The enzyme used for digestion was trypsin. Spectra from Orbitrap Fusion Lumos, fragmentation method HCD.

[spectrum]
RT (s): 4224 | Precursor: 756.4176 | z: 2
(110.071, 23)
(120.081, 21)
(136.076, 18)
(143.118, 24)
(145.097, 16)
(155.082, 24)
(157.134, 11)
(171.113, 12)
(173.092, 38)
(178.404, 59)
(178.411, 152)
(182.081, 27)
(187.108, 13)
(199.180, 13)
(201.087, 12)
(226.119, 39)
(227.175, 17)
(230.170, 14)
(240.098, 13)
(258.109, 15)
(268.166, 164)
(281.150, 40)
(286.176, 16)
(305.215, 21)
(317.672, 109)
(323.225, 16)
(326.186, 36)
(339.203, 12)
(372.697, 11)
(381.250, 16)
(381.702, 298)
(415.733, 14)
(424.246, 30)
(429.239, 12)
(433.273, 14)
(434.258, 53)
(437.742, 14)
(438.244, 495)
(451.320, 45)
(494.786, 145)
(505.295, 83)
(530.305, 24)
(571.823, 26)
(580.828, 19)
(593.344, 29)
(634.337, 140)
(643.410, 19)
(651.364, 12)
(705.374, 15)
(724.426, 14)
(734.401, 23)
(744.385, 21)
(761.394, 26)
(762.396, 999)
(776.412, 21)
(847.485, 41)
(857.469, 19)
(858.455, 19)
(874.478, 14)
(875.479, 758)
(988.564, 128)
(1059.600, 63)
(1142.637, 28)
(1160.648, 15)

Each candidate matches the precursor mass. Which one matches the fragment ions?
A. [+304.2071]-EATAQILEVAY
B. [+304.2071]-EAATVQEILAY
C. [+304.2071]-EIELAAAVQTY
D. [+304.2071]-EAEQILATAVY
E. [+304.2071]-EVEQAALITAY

The answer is D.

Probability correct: 99%
Assigned peaks: 136.076 [imm. Y] | 143.118 [int. AV-CO] | 145.097 [int. AT-CO] | 155.082 [int. AT-H2O] | 171.113 [int. AV] | 173.092 [int. AT] | 182.081 [y1] | 199.180 [int. IL-CO] | 201.087 [int. AE] | 227.175 [int. IL] | 240.098 [int. EQ-H2O] | 258.109 [int. EQ] | 268.166 [int. LAT-H2O] | 281.150 [y2] | 286.176 [int. LAT] | 305.215 [whole tag] | 434.258 [b1] | 505.295 [b2] | 634.337 [b3] | 734.401 [a4] | 744.385 [b4-H2O] | 762.396 [b4] | 847.485 [a5] | 857.469 [b5-H2O] | 858.455 [b5-NH3] | 875.479 [b5] | 988.564 [b6] | 1059.600 [b7] | 1142.637 [b8-H2O] | 1160.648 [b8]